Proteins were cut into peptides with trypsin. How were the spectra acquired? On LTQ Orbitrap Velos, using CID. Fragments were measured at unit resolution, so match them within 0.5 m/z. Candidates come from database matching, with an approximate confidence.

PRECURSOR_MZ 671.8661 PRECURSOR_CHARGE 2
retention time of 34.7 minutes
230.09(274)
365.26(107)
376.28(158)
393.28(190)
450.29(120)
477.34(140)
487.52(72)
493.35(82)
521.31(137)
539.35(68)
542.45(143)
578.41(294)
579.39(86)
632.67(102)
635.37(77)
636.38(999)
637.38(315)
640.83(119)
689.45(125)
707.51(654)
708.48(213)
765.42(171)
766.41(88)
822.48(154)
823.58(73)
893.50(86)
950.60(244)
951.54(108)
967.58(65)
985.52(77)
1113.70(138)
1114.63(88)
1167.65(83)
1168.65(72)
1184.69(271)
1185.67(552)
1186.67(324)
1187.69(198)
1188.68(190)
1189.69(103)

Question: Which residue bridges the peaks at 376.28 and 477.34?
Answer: The gap is 101.06, which matches threonine (T), residue mass 101.05.

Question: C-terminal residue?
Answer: Lysine (K).

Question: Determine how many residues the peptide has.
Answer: A total of 8 residues.

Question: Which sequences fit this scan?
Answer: {"(+229.16)-YGADETTK(+229.16)": 0.99}

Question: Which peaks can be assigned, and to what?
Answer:
365.26: a1
376.28: y1
393.28: b1
450.29: b2
477.34: y2
493.35: a3
521.31: b3
578.41: y3
579.39: y3 iso1
636.38: b4
637.38: b4 iso1
689.45: y4-H2O
707.51: y4
708.48: y4 iso1
765.42: b5
766.41: b5 iso1
822.48: y5
823.58: y5 iso1
893.50: y6
950.60: y7
951.54: y7 iso1
967.58: b7

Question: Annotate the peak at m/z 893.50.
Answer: m/z 893.50 is y6: the last 6 residues (ADETTK), charge 1+.

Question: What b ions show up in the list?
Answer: b1, b2, b3, b4, b5 and b7.

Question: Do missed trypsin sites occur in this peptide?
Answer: No missed cleavages.